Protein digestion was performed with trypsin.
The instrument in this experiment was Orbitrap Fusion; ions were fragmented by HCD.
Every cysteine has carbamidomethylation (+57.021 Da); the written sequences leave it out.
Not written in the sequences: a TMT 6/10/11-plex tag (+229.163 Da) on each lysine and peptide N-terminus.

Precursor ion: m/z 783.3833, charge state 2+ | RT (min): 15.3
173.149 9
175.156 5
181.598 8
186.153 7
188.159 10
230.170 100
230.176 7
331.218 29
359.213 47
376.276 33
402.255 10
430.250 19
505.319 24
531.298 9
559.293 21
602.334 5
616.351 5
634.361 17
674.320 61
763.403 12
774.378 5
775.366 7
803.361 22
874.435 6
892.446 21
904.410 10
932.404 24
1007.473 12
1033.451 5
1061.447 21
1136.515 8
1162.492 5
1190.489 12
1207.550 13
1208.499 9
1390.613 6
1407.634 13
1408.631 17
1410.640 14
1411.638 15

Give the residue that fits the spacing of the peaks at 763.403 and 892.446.
The step is 129.043; glutamate (E) has residue mass 129.043 and matches it.

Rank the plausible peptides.
EAEDEEEEK
Reliability: 99%

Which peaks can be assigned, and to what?
376.276 [y1], 505.319 [y2], 634.361 [y3], 763.403 [y4], 892.446 [y5], 1007.473 [y6], 1136.515 [y7], 1207.550 [y8], 359.213 [b1], 430.250 [b2], 559.293 [b3], 674.320 [b4], 803.361 [b5], 932.404 [b6], 1061.447 [b7], 1190.489 [b8], 616.351 [y3-H2O], 874.435 [y5-H2O], 331.218 [a1], 402.255 [a2], 531.298 [a3], 775.366 [a5], 904.410 [a6], 1033.451 [a7], 1162.492 [a8], 774.378 [p-H2O²⁺], 230.170 [tag ion]

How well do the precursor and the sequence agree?
Referenced to the computed m/z of 783.3828, the error is +0.7 ppm.

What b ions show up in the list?
b1, b2, b3, b4, b5, b6, b7 and b8.